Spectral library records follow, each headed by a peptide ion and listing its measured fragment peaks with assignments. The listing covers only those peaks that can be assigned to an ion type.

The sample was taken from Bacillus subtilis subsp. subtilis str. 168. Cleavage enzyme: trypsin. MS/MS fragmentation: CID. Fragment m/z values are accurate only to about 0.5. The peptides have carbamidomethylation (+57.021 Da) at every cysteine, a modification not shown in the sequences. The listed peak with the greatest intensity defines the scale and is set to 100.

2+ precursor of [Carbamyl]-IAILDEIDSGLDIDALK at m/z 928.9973
331.30 8 y3
341.29 13 b3
446.17 54 y4
454.36 27 b4
542.31 9 y5-NH3
559.46 19 y5
674.36 63 y6
698.42 39 b6
770.50 13 y7-NH3
783.44 7 a7
787.55 22 y7
811.60 38 b7
815.57 6 y15(2+)
841.98 5 y16-H2O(2+)
844.49 76 y8
851.07 53 y16(2+)
995.67 5 b9-H2O
1013.52 44 b9
1028.59 14 y10-H2O
1046.63 100 y10
1052.45 18 b10-H2O
1053.61 5 b10-H2O isotope
1159.76 36 y11
1165.81 6 b11-H2O
1183.75 64 b11
1288.56 13 y12
1298.84 8 b12
1385.80 8 y13-H2O
1393.84 5 b13-H2O
1403.75 19 y13
1411.89 63 b13
1516.84 6 y14
1579.65 6 b15-H2O
1597.92 12 b15
1710.86 28 b16
Assignment confidence: good

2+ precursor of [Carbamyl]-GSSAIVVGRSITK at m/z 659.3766
248.11 11 y2
257.10 16 b3-H2O
328.06 48 b4-H2O
346.05 38 b4
459.17 44 b5
460.19 11 b5 isotope
486.85 10 y9(2+)
558.22 30 b6
559.34 12 b6 isotope
566.08 19 y11(2+)
604.44 10 y5
644.48 14 y6-NH3
645.38 7 y6-NH3 isotope
650.23 41 parent-H2O(2+)
743.37 7 y7-NH3
760.50 73 y7
761.51 25 y7 isotope
859.54 100 y8
860.65 27 y8 isotope
870.58 9 b9
957.60 7 b10
972.62 29 y9
973.70 12 y9 isotope
1043.68 8 y10
1070.64 41 b11
1071.71 17 b11 isotope
Assignment confidence: good